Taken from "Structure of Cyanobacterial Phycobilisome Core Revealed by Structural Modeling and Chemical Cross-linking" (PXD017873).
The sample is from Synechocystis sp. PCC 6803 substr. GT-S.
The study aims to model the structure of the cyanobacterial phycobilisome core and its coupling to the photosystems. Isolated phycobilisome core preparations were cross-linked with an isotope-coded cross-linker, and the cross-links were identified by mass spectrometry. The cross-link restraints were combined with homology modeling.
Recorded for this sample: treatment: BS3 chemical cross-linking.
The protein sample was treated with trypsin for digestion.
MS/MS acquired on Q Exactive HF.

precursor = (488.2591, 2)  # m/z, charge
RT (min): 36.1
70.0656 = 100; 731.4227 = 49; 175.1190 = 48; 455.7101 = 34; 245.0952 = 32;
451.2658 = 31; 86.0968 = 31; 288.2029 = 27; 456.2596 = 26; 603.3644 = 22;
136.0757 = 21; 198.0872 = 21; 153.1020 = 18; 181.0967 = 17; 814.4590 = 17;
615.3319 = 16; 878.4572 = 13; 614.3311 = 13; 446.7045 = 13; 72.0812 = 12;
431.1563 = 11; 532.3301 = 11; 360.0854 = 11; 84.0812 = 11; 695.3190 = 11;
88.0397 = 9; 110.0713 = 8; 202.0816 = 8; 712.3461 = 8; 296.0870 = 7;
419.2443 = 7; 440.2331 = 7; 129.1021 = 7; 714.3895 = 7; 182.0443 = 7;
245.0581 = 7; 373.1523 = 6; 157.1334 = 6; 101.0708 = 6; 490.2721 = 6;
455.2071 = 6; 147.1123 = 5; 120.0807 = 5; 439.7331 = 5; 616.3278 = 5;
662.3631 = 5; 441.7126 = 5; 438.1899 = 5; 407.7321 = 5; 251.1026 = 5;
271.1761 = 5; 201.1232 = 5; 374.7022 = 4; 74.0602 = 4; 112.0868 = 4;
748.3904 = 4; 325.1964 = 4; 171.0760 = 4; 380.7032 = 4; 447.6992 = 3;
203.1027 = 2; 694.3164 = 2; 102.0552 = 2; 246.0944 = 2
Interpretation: PM(+15.99)QALMLR (confidence 99%)
PTMs: oxidation on M2
Calculated monoisotopic mass: 974.5041 Da
Mass error: -0.5 ppm
From protein: Uncharacterized protein sll1526 (sll1526, P74360)
Protein positions: 161-168
Protein's organism: Synechocystis sp.
Order not shown by the fragments: none
Peak annotations: 70.07 immonium P, 731.42 y6, 175.12 y1, 245.10 b2, 86.10 immonium L/I, 288.20 y2, 456.26 precursor-CH4SO²⁺, 603.36 y5, 181.10 b2-CH4SO, 814.46 y7-CH4SO, 878.46 y7, 532.33 y4, 419.24 y3, 714.39 y6-NH3, 373.15 b3, 101.07 immonium Q, 439.73 y7²⁺, 407.73 y7-CH4SO²⁺, 271.18 y2-NH3, 112.09 immonium R-NH3